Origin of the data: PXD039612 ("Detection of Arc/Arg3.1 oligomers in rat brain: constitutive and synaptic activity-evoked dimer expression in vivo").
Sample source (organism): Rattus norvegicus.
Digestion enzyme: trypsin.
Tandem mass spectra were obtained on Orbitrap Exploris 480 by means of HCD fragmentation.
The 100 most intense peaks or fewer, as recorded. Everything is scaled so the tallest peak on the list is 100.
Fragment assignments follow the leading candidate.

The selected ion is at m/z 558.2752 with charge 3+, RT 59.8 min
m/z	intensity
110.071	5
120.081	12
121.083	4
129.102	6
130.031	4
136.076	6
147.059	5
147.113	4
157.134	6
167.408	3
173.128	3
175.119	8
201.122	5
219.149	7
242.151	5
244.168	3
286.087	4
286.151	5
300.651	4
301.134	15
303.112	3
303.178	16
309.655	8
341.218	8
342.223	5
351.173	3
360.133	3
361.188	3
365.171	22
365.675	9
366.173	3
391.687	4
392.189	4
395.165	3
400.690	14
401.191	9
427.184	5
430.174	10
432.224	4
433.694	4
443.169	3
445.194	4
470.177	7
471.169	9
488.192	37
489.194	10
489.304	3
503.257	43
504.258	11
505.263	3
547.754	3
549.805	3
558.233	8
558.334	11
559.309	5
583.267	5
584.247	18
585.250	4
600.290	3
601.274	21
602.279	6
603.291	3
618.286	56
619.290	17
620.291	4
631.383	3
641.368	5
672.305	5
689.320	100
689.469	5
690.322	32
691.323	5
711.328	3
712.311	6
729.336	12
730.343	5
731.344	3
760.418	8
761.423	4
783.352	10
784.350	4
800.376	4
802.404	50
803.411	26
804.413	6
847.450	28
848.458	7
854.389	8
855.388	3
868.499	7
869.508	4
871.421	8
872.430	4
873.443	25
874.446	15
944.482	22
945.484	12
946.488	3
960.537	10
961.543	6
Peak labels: y1 at 175.119; int. LQ at 242.151; b2-NH3 at 286.087; y2-NH3 at 286.151; y5-NH3++ at 301.134; b2 at 303.112; y2 at 303.178; int. C(+71.04)AN at 360.133; y3 at 432.224; b4-H2O at 470.177; b4-NH3 at 471.169; b4 at 488.192; b4 M+1 at 489.194; y4 at 503.257; y4 M+1 at 504.258; y4 M+2 at 505.263; b5-H2O at 583.267; b5-NH3 at 584.247; b5-NH3 M+1 at 585.250; b5 at 601.274; b5 M+1 at 602.279; y5 at 618.286; y5 M+1 at 619.290; y5 M+2 at 620.291; y6-NH3 at 672.305; y6 at 689.320; y6 M+1 at 690.322; y6 M+2 at 691.323; b6-H2O at 711.328; b6-NH3 at 712.311; b6 at 729.336; b6 M+1 at 730.343; b6 M+2 at 731.344; b7-NH3 at 783.352; b7-NH3 M+1 at 784.350; b7 at 800.376; y7 at 802.404; y7 M+1 at 803.411; y7 M+2 at 804.413; b8-NH3 at 854.389; b8-NH3 M+1 at 855.388; b8 at 871.421; b8 M+1 at 872.430; y8 at 873.443; y8 M+1 at 874.446; y9 at 944.482; y9 M+1 at 945.484; y9 M+2 at 946.488
Candidates:
1. QC(+71.04)ANLQAAIADAEQR (75%)